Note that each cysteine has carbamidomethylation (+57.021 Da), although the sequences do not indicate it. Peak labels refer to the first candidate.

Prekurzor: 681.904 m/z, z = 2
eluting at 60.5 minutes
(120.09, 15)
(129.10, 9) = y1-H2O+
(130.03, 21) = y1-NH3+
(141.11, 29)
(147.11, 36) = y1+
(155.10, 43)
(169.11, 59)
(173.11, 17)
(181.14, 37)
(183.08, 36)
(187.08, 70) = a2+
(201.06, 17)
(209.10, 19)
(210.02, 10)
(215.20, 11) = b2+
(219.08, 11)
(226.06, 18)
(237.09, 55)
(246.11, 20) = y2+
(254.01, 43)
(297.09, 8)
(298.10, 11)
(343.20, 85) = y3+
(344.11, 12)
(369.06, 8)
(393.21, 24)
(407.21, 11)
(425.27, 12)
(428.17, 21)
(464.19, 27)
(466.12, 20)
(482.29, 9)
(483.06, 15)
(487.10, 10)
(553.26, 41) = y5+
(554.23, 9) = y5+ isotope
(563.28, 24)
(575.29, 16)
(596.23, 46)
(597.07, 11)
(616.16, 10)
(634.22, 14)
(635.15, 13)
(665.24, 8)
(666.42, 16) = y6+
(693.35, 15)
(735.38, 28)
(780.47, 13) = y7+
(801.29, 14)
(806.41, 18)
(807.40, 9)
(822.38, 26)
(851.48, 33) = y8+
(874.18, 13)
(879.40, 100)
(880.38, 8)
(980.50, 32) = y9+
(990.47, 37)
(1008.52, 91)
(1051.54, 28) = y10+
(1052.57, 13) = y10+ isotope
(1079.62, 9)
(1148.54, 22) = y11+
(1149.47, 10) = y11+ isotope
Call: TIPAEANIPIPVK (confidence 0.99)
Formula: C63H107N15O18 | Explained intensity: 30% | Backbone bonds with an ion: 10 of 12 | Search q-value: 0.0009 | Observed mass: 1361.793 Da

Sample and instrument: Digestion of the proteins employed trypsin. Fragmentation type: HCD. MS2 resolution: low (0.5 m/z tolerance).